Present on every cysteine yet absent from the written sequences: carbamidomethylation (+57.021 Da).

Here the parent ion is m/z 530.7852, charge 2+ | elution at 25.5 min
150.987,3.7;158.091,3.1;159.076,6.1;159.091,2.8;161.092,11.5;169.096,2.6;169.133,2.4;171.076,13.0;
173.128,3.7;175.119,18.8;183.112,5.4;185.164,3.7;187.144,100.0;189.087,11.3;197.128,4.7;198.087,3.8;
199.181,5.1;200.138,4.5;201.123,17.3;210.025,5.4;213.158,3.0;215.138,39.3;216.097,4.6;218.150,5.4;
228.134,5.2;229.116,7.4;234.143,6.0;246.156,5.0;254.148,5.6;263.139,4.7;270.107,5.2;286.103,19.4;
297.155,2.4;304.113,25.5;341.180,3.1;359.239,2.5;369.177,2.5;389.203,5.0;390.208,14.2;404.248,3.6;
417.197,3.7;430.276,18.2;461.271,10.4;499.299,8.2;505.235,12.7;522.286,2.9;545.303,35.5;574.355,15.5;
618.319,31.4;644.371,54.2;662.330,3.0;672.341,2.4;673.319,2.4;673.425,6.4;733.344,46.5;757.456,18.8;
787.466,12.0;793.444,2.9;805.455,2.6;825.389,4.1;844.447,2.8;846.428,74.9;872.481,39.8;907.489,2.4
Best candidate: STDIVDAIAR, 99%
PTMs: none; Molecular formula: C44H77N13O17; Calculated monoisotopic mass: 1059.5560 Da; Intensity explained: 35%; Cleavages seen: 8 of 9; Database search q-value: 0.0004; Residues the ladder does not order: S1-T2
Assignments: [(175.119, "y1"), (246.156, "y2"), (359.239, "y3"), (430.276, "y4"), (545.303, "y5"), (644.371, "y6"), (757.456, "y7"), (872.481, "y8"), (189.087, "b2"), (304.113, "b3"), (417.197, "b4"), (158.091, "y1-NH3"), (171.076, "b2-H2O"), (286.103, "b3-H2O"), (161.092, "a2"), (389.203, "a4")]
Another precursor seems to contribute: TLLDIDNTR/2 at m/z 530.79, with b2 215.138, y3 390.208, y4 505.235, y5 618.319, y6 733.344, y7 846.428

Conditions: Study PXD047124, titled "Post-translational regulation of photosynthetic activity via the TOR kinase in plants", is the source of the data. Taxon: Nicotiana benthamiana. Conditions of this sample: material: leaf; treatment: biotin labelling; time: 2 h; extract: streptavidin enrichment of biotinylated proteins. The protease used was trypsin. Instrument: Q Exactive; fragmentation: HCD.